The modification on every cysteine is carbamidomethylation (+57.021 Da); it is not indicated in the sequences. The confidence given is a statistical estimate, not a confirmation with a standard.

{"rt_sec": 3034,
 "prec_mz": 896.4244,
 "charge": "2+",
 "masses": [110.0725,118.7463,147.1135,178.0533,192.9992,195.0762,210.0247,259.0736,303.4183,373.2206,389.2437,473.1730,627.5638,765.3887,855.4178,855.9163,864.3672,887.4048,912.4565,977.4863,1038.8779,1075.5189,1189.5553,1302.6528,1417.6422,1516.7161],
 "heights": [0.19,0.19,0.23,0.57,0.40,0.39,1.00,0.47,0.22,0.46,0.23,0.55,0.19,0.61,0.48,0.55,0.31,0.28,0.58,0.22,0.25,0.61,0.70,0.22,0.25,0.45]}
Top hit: QM[+15.9949]VDLNYFGTAYPTR
Certainty: 0.99
Other contenders: -
Molecular formula: C80H118N20O25S | Calculated monoisotopic mass: 1790.8298 Da | Share of listed intensity explained: 46% | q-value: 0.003 | Precursor neutral mass: 1790.834 Da | Order taken from the database: Q1-M2, V3-D4, G9-Y12, P13-R15
Annotated peaks: 1189.5553 y10 | 765.3887 y7 | 1075.5189 y9 | 912.4565 y8 | 473.1730 b4-NH3 | 259.0736 b2-NH3 | 373.2206 y3 | 1516.7161 y13 | 887.4048 precursor-H2O++ | 1302.6528 y11

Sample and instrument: Cleavage enzyme: trypsin. Which instrument and fragmentation? Q Exactive and HCD.